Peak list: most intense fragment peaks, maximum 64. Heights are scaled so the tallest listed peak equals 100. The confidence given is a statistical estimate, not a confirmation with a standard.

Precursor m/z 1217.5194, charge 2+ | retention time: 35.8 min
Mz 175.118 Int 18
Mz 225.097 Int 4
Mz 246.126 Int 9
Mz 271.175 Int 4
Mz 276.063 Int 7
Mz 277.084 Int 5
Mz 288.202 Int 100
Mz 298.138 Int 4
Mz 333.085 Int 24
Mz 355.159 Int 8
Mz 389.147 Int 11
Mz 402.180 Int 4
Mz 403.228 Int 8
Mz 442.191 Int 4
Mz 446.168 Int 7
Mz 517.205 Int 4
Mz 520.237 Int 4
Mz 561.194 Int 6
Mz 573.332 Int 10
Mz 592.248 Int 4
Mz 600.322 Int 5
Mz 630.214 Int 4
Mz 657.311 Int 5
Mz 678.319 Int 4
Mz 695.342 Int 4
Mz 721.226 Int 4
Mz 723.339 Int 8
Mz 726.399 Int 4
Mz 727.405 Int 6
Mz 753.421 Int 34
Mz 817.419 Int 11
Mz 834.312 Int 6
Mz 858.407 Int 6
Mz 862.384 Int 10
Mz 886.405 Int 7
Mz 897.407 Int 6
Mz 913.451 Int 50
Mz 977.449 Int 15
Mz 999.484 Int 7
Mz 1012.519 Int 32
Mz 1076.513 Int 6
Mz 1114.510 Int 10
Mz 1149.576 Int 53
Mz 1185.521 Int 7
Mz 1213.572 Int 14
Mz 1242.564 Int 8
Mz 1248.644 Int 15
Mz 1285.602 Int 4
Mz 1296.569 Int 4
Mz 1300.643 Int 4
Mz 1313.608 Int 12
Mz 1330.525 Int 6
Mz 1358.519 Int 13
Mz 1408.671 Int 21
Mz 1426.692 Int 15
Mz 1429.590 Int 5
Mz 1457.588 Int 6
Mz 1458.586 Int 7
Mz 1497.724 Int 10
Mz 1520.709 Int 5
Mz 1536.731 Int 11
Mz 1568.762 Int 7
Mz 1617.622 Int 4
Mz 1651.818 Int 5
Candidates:
1. GDC[+57.0215]IDC[+57.0215]LQC[+57.0215]VHVC[+57.0215]PM[+15.9949]GIDIR 99%
Mods: carbamidomethylation on C3, carbamidomethylation on C6, carbamidomethylation on C9, carbamidomethylation on C13 and oxidation on M15
Intensity explained: 72%
Cleavages seen: 13 of 19
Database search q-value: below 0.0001
Protein: 4Fe-4S ferredoxin, iron-sulfur binding domain protein (Fjoh_2539, A5FGW2)
Position in protein: 268-287
Order not shown by the fragments: G1-C3, Q8-V10, P14-M15, G16-I17
Marked peaks: 175.118 (y1); 271.175 (y2-NH3); 288.202 (y2); 333.085 (b3); 389.147 (internal DC[+57.0215]I); 402.180 (internal C[+57.0215]LQ); 403.228 (y3); 446.168 (b4); 517.205 (internal DC[+57.0215]LQ); 561.194 (b5); 573.332 (y5); 721.226 (b6); 753.421 (y7-CH4SO); 817.419 (y7); 834.312 (b7); 913.451 (y8-CH4SO); 977.449 (y8); 1012.519 (y9-CH4SO); 1076.513 (y9); 1149.576 (y10-CH4SO); 1185.521 (p-CH4SO^2); 1213.572 (y10); 1248.644 (y11-CH4SO); 1330.525 (a11); 1358.519 (b11); 1408.671 (y12-CH4SO); 1429.590 (a12); 1457.588 (b12); 1458.586 (b12+i); 1536.731 (y13-CH4SO); 1617.622 (b13)

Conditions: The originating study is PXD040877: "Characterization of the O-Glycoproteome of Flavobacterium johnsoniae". The sample is from Flavobacterium johnsoniae UW101. Recorded for this sample: strain: UW101; material: soluble fraction; extract: SDS-PAGE gel bands, trypsin digest. The enzyme used for digestion was trypsin. Mass spectrometer used: Orbitrap Fusion Lumos.